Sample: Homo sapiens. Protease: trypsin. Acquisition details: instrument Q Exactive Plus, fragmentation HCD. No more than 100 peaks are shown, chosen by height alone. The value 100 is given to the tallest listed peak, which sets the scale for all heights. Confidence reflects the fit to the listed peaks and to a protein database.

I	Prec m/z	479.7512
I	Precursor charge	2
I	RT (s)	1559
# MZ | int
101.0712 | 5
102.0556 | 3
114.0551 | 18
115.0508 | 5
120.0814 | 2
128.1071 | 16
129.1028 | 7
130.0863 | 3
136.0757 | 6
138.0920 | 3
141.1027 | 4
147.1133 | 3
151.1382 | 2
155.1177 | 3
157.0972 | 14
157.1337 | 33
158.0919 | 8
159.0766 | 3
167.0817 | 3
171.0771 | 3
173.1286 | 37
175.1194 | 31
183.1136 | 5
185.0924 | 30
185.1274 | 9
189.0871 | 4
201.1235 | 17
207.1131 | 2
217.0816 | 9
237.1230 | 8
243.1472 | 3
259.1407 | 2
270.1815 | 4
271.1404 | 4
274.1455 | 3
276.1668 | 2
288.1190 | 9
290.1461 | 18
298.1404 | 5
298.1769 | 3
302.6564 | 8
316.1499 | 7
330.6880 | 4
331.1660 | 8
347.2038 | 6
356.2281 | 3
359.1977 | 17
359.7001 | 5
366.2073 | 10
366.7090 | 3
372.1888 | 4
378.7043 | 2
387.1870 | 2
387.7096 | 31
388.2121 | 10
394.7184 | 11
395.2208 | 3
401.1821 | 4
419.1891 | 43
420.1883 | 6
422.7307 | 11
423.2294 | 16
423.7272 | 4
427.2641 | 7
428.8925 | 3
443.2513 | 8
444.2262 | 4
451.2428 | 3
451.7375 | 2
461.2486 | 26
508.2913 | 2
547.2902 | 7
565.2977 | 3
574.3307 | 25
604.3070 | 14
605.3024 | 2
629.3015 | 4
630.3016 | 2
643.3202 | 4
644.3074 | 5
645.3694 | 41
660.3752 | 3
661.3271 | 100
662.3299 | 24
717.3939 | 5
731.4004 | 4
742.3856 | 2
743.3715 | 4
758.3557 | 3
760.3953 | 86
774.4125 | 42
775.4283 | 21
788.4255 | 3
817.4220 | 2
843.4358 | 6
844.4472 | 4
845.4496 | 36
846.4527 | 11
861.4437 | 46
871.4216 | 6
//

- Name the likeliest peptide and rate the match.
  [Acetyl]-AALK[GG]EDR [near certain, 99%]

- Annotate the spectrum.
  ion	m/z
y_1	175.1194
y_2	290.1461
y_3	419.1891
y_4	661.3271
y_4²⁺	331.1660
y_5	774.4125
y_5²⁺	387.7096
y_6	845.4496
y_6²⁺	423.2294
b_1	114.0551
b_2	185.0924
b_3	298.1769
y_1-NH3	158.0919
y_3-H2O	401.1821
y_4-H2O	643.3202
y_4-NH3	644.3074
y_5-H2O²⁺	378.7043
b_2-H2O	167.0817
a_2	157.0972
a_3	270.1815
int. ALK[GG]	427.2641
Imm-E	102.0556
y_5²⁺ M+1	388.2121
y_3 M+1	420.1883
y_6²⁺ M+1	423.7272
y_4 M+1	662.3299
y_6 M+1	846.4527

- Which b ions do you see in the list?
  b1, b2 and b3.

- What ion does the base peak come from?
  The annotation at m/z 661.3271 is y_4, which stands for the last 4 residues (KEDR), charge 1+.

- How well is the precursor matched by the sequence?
  Calculation gives m/z 479.7513, hence an error of -0.1 ppm.